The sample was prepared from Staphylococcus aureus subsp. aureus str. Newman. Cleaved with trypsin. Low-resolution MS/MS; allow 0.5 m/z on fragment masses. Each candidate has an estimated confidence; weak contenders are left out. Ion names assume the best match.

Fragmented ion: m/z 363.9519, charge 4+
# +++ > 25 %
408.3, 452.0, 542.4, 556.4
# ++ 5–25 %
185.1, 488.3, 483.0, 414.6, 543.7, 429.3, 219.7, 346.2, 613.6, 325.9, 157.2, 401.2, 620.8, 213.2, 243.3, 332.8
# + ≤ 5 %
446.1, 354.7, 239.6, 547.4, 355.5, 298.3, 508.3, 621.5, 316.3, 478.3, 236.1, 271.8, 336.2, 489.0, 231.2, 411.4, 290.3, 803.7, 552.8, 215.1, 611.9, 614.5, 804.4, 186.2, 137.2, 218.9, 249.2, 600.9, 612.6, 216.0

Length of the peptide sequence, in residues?
The peptide is 11 residues long.

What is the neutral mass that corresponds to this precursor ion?
The calculation (m/z − 1.00728) × 4 returns 1451.778 Da.

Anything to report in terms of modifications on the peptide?
Yes, it has a heavy SILAC label on K10 and a heavy SILAC label on K11.

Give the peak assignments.
219.7 = y3 2+ +FK[Label:13C(6)15N(2)]K[Label:13C(6)15N(2)], 332.8 = y5 2+ +PE, 401.2 = y6 2+ +H, 483.0 = y7 2+ +Y, 556.4 = y8 2+ +F, 620.8 = y9 2+ +E, 414.6 = y9 3+, 452.0 = y10 3+ +L, 213.2 = b2 +VL, 508.3 = b8 2+, 408.3 = y9-H2O 3+, 185.1 = a2

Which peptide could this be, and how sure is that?
VLEFYHPEFK[Label:13C(6)15N(2)]K[Label:13C(6)15N(2)] 0.99